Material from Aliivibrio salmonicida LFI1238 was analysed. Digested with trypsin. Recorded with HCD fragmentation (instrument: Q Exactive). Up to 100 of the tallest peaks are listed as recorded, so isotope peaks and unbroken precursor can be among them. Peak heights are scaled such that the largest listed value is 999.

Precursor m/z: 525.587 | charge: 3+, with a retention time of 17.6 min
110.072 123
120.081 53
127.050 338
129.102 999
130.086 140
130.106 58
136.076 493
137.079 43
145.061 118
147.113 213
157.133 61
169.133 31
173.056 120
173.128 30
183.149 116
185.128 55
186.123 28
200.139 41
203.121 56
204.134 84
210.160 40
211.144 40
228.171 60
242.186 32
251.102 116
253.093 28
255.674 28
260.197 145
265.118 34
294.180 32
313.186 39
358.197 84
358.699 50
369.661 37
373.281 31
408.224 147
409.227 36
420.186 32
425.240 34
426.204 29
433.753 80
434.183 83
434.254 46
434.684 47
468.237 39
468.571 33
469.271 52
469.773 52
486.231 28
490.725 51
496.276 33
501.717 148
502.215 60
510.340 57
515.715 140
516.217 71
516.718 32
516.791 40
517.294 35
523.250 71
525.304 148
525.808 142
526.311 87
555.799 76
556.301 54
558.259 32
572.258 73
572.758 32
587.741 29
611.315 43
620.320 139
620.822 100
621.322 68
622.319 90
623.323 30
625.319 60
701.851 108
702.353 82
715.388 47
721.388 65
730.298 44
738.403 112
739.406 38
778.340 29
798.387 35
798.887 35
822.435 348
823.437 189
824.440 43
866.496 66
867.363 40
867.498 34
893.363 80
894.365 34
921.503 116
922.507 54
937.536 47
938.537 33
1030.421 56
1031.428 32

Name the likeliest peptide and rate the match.
GDYEDRVDDHIIK [99%]

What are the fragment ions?
110.07 is Imm-H; 129.10 is y1-H2O; 130.09 is y1-NH3; 130.11 is y1-H2O iso1; 136.08 is Imm-Y; 137.08 is Imm-Y iso1; 145.06 is a2; 147.11 is y1; 173.06 is b2; 242.19 is y2-H2O; 255.67 is y4²⁺; 260.20 is y2; 313.19 is y5²⁺; 373.28 is y3; 468.24 is y11³⁺; 468.57 is y11³⁺ iso1; 486.23 is DRVD internal; 510.34 is y4; 555.80 is y9²⁺; 556.30 is y9²⁺ iso1; 611.32 is y10-H2O²⁺; 620.32 is y10²⁺; 620.82 is y10²⁺ iso1; 621.32 is y10²⁺ iso2; 701.85 is y11²⁺; 702.35 is y11²⁺ iso1; 822.44 is y7-NH3; 823.44 is y7-NH3 iso1; 824.44 is y7-NH3 iso2